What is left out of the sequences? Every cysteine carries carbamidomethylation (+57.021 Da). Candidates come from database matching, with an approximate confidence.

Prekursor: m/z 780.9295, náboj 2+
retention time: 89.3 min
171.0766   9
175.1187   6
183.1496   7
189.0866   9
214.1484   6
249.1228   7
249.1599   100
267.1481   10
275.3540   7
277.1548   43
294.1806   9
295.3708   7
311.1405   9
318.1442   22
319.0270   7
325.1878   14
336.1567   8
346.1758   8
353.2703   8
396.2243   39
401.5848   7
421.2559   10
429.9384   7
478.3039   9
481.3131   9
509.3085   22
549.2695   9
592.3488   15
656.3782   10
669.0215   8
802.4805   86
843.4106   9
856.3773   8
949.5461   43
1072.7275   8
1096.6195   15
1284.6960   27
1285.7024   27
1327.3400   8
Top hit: YLSTFFPINAIFK
Estimated probability: 99%
Alternative assignments: none found
Modifications: none | Precursor error: +3.6 ppm | Backbone bonds with an ion: 7 of 12 | From protein: Ikappab kinase complex-associated protein (EHI_151220, C4LSG5) | Position in protein: 712-724 | Species: Entamoeba histolytica
Matched peaks:
249.16: a2
802.48: y7
277.15: b2
949.55: y8
396.22: PINA internal
1285.70: y11 isotope
1284.70: y11
509.31: PINAI internal
318.14: STF-H2O internal
1096.62: y9
592.35: y5
325.19: PIN internal
656.38: PINAIF internal
294.18: y2
478.30: y4
189.09: ST internal
171.08: ST-H2O internal
336.16: STF internal
346.18: b3-H2O
249.12: TF internal

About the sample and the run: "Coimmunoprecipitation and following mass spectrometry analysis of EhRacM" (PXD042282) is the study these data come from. The sample was obtained from Entamoeba histolytica HM-1:IMSS. Sample conditions: strain: HM-1:IMSS; material: trophozoites; genotype: HA-EhRacM overexpression; treatment: DSP crosslinking; medium: BIS medium; extract: anti-HA co-immunoprecipitation eluate. The protease here was trypsin. Instrument used: Orbitrap Fusion Lumos.